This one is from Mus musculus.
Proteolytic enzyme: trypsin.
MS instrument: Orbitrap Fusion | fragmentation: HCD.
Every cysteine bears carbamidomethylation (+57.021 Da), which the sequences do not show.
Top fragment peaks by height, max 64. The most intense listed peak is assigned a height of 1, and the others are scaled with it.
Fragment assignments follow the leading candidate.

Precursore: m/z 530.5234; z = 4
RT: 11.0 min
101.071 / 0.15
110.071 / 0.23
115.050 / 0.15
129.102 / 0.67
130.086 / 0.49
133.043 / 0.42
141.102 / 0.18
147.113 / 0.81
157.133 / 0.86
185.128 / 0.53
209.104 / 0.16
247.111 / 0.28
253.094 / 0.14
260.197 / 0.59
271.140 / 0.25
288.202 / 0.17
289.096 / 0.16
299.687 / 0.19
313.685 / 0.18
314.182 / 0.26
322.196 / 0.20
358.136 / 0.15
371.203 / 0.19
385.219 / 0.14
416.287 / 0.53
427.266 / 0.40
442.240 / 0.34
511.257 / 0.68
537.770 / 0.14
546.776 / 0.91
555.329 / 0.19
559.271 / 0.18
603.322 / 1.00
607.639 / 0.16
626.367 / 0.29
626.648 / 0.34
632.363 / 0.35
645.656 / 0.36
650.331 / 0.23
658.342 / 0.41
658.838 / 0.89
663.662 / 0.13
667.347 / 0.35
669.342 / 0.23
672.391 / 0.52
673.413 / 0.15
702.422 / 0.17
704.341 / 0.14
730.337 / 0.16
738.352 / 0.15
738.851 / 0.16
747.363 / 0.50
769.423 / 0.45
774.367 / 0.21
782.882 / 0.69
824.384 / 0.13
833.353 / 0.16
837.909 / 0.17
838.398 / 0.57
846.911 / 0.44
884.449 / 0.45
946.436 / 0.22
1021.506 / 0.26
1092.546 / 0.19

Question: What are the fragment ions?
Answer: {"147.113": "y(1)", "260.197": "y(2)", "416.287": "y(4)", "632.363": "y(6)", "769.423": "y(7)", "884.449": "y(8)", "1021.506": "y(9)", "511.257": "y(9)++", "1092.546": "y(10)", "546.776": "y(10)++", "603.322": "y(11)++", "667.347": "y(12)++", "747.363": "y(13)++", "782.882": "y(14)++", "846.911": "y(15)++", "645.656": "y(16)+++", "185.128": "b(2)", "427.266": "b(3)", "555.329": "b(4)", "626.367": "b(5)", "313.685": "b(5)++", "129.102": "y(1)-H2O", "130.086": "y(1)-NH3", "537.770": "y(10)-H2O++", "658.342": "y(12)-H2O++", "658.838": "y(12)-NH3++", "738.352": "y(13)-H2O++", "738.851": "y(13)-NH3++", "774.367": "y(14)-NH3++", "837.909": "y(15)-H2O++", "838.398": "y(15)-NH3++", "157.133": "a(2)", "209.104": "internal-AH", "253.094": "internal-HD", "289.096": "internal-CQ", "314.182": "internal-AK[GG]", "371.203": "internal-K[GG]Q", "442.240": "internal-AK[GG]Q", "101.071": "imm Q", "110.071": "imm H", "133.043": "imm C(cam)"}

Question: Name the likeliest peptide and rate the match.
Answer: LAK[GG]QACQLAHDHTDGVIK
ID confidence: 99%
Lower-ranked matches: none

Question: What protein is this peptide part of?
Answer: Cytochrome P450 4A10 (Cyp4a10, O88833), residues 250 to 267 (not unique: other genes encoding it, 1).